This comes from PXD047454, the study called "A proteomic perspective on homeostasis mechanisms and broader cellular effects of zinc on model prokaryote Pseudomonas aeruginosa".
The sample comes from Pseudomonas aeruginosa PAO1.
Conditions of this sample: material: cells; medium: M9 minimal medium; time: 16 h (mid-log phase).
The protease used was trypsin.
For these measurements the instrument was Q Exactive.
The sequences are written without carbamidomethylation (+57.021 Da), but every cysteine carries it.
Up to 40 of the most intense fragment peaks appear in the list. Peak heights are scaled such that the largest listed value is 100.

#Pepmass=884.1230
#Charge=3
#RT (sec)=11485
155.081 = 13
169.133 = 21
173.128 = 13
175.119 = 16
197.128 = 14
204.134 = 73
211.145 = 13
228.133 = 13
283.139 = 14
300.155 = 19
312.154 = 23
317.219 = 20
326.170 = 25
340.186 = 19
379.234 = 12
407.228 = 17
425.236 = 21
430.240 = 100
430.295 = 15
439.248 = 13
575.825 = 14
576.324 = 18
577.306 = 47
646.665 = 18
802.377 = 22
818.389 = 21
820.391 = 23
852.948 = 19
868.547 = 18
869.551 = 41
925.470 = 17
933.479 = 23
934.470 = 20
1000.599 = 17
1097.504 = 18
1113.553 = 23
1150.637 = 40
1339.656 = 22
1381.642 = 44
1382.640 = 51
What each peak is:
175.119,y1
430.240,y4
577.306,y5
820.391,y7
933.479,y8
1381.642,y13
802.377,b8
155.081,b2-H2O
283.139,b3-H2O
228.133,int(LGG)
300.155,int(ALD)
1382.640,y13 isotope
Top hit: ATQMALDAIQILGGNGYINEFPTGR
Posterior probability: 90%
Mods: none; Mass error: +9.5 ppm; Share of listed intensity explained: 39%; Backbone bonds with an ion: 7 of 24; Protein match: Isovaleryl-CoA dehydrogenase, mitochondrial (liuA, Q9I296); Position in protein: 332-356; Protein's organism: Pseudomonas aeruginosa; Stretches of unproven order: A1-A8, I9-L12, G13-Y17, N19-E20, P22-G24